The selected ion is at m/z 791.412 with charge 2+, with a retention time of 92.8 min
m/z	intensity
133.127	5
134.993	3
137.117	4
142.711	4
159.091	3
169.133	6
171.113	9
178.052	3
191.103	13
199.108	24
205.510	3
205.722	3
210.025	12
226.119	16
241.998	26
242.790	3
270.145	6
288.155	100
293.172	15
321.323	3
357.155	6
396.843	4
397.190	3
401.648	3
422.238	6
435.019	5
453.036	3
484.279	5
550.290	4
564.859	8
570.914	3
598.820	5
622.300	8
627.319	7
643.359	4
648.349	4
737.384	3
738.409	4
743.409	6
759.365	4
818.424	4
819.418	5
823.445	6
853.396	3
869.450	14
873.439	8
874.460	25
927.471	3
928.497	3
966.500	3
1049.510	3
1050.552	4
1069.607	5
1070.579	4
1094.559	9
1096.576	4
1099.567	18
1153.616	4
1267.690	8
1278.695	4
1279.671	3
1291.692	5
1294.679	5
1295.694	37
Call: GGK(+8)PEPPAMPQPVPTA 45%
Ion assignments:
133.127	5	?
134.993	3	?
137.117	4	?
142.711	4	?
159.091	3	?
169.133	6	?
171.113	9	?
178.052	3	?
191.103	13	y2
199.108	24	?
205.510	3	?
205.722	3	?
210.025	12	?
226.119	16	?
241.998	26	?
242.790	3	?
270.145	6	y3-H2O
288.155	100	y3
293.172	15	?
321.323	3	?
357.155	6	?
396.843	4	?
397.190	3	int. PPAM
401.648	3	?
422.238	6	int. PQPV
435.019	5	?
453.036	3	?
484.279	5	y5
550.290	4	?
564.859	8	?
570.914	3	?
598.820	5	?
622.300	8	int. PPAMPQ
627.319	7	?
643.359	4	?
648.349	4	?
737.384	3	?
738.409	4	?
743.409	6	?
759.365	4	?
818.424	4	?
819.418	5	?
823.445	6	?
853.396	3	?
869.450	14	?
873.439	8	b9
874.460	25	?
927.471	3	?
928.497	3	?
966.500	3	?
1049.510	3	?
1050.552	4	?
1069.607	5	?
1070.579	4	?
1094.559	9	?
1096.576	4	?
1099.567	18	?
1153.616	4	?
1267.690	8	?
1278.695	4	?
1279.671	3	?
1291.692	5	?
1294.679	5	b13
1295.694	37	?

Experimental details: This sample is of Homo sapiens origin. Conditions of this sample: strain: HEK293T; material: cells; extract: FLAG pull-down of PP7-tagged RNA. Proteins were cut into peptides with trypsin. Mass spectrometer Orbitrap Fusion, fragmentation HCD.